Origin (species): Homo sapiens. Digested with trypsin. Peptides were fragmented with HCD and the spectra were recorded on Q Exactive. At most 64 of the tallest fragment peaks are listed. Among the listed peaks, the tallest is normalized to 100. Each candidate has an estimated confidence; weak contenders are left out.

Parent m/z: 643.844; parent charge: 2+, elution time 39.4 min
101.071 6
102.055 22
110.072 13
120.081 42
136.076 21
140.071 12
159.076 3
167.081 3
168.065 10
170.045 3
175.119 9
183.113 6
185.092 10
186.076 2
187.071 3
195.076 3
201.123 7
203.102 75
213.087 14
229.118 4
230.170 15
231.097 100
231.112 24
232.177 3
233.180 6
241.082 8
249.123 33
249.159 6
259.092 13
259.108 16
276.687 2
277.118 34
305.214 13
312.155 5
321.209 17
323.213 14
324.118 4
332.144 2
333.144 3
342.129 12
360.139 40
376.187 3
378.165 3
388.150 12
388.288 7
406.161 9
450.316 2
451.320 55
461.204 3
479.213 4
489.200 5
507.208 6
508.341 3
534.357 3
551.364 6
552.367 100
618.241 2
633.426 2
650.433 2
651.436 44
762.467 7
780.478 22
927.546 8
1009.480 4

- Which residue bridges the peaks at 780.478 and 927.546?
  A difference of 147.068 is observed; it matches phenylalanine (F), residue mass 147.068.

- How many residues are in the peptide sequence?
  8 residues in total.

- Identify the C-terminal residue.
  The residue is lysine (K).

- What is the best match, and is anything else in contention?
  1. TEEFEVTK(+304.21)	99%

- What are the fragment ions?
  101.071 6 none
102.055 22 immonium E
110.072 13 none
120.081 42 immonium F
136.076 21 none
140.071 12 none
159.076 3 none
167.081 3 none
168.065 10 none
170.045 3 none
175.119 9 none
183.113 6 VT-H2O internal
185.092 10 none
186.076 2 none
187.071 3 none
195.076 3 none
201.123 7 VT internal
203.102 75 a2
213.087 14 b2-H2O
229.118 4 EV internal
230.170 15 none
231.097 100 b2
231.112 24 none
232.177 3 none
233.180 6 none
241.082 8 EE-H2O internal
249.123 33 EF-CO internal
249.159 6 none
259.092 13 EE internal
259.108 16 EF-H2O internal
276.687 2 none
277.118 34 EF internal
305.214 13 cleaved tag
312.155 5 none
321.209 17 none
323.213 14 none
324.118 4 none
332.144 2 a3
333.144 3 none
342.129 12 b3-H2O
360.139 40 b3
376.187 3 FEV internal
378.165 3 none
388.150 12 EEF-H2O internal
388.288 7 none
406.161 9 EEF internal
450.316 2 none
451.320 55 y1
461.204 3 none
479.213 4 a4
489.200 5 b4-H2O
507.208 6 b4
508.341 3 none
534.357 3 y2-H2O
551.364 6 none
552.367 100 y2
618.241 2 b5-H2O
633.426 2 y3-H2O
650.433 2 none
651.436 44 y3
762.467 7 y4-H2O
780.478 22 y4
927.546 8 y5
1009.480 4 none

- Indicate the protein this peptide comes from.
  Myeloid-derived growth factor (MYDGF, Q969H8), residues 138 to 145.